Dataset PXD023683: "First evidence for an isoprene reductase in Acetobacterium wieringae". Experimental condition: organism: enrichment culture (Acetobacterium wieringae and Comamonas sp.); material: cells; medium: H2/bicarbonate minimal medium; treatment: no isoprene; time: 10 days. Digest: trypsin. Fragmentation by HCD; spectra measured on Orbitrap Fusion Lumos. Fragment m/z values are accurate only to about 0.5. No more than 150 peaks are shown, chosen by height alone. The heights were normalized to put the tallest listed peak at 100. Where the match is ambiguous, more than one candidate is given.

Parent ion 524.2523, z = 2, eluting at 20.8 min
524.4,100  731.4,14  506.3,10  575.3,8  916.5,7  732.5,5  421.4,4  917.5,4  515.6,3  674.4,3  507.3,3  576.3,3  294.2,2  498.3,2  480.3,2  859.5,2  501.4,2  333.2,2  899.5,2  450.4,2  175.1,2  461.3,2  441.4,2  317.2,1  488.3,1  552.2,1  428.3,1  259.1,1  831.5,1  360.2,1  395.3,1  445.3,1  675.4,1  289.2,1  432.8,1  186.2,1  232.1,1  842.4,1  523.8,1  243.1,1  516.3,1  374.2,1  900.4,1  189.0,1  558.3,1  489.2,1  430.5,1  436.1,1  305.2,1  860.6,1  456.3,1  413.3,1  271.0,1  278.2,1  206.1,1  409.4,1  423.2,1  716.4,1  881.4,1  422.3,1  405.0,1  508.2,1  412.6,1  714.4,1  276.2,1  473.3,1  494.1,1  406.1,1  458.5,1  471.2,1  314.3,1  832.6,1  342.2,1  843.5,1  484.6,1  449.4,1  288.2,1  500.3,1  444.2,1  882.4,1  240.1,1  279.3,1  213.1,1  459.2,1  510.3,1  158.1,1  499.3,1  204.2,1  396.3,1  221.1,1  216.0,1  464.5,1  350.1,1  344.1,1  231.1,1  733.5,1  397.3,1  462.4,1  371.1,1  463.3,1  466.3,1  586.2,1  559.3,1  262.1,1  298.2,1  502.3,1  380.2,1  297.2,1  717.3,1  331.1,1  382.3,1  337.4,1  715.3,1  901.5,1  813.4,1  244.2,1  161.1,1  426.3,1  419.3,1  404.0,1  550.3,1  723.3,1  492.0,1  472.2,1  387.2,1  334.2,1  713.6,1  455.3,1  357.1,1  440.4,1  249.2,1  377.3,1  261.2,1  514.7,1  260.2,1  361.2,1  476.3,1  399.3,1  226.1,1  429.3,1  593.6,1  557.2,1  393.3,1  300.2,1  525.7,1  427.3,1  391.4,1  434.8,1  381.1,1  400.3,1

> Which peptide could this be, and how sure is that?
MGQGVNQTGR
Estimated confidence: very strong
Close rivals: none

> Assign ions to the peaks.
y7 at 731.4, y5 at 575.3, y9 at 916.5, y7 isotope at 732.5, y8-H2O++ at 421.4, y9 isotope at 917.5, prec-H2O++ at 515.6, y6 at 674.4, y5 isotope at 576.3, y8 at 859.5, y3 at 333.2, y9-NH3 at 899.5, y1 at 175.1, y4 at 461.3, b3 at 317.2, a5 at 445.3, y6 isotope at 675.4, a3 at 289.2, y2 at 232.1, b4 at 374.2, y9-NH3 isotope at 900.4, y8 isotope at 860.6, b5-NH3 at 456.3, b5 at 473.3, y4 isotope at 462.4, a2 at 161.1, b4-NH3 at 357.1, b3-NH3 at 300.2

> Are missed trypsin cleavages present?
Missed cleavages: none.

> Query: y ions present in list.
y1, y2, y3, y4, y5, y6, y7, y8 and y9.

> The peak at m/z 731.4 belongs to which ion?
The m/z 731.4 peak is y7, meaning the last 7 residues (GVNQTGR), charge 1+.